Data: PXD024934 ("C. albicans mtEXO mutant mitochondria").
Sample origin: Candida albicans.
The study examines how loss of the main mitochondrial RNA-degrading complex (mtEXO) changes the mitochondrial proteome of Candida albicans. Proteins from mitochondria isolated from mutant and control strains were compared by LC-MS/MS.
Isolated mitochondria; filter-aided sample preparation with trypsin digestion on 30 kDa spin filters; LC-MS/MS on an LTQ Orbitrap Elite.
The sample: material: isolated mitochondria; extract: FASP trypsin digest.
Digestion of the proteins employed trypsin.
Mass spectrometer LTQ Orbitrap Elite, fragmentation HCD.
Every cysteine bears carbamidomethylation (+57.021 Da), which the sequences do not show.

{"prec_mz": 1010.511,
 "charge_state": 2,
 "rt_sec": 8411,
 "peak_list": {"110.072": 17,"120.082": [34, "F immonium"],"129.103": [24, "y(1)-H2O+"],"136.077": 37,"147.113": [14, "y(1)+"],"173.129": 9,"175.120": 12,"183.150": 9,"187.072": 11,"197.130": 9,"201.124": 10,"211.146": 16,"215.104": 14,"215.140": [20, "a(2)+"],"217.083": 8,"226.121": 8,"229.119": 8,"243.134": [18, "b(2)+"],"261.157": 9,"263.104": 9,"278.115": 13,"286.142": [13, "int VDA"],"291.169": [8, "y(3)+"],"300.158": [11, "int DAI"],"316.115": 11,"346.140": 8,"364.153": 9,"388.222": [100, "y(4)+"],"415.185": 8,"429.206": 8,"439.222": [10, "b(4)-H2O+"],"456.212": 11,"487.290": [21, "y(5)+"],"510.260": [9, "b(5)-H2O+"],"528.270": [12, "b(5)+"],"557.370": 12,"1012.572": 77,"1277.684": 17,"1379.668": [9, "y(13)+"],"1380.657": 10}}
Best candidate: ELVDAIADSFNCVVVPGSK (fairly high)
Share of listed intensity explained: 45% | From protein: Probable metalloprotease ARX1 (ARX1, Q5AI37) | Location: 204-222 | Observed mass: 2019.007 Da | Residues the ladder does not order: E1-L2, V3-A5, A7-V14, G17-S18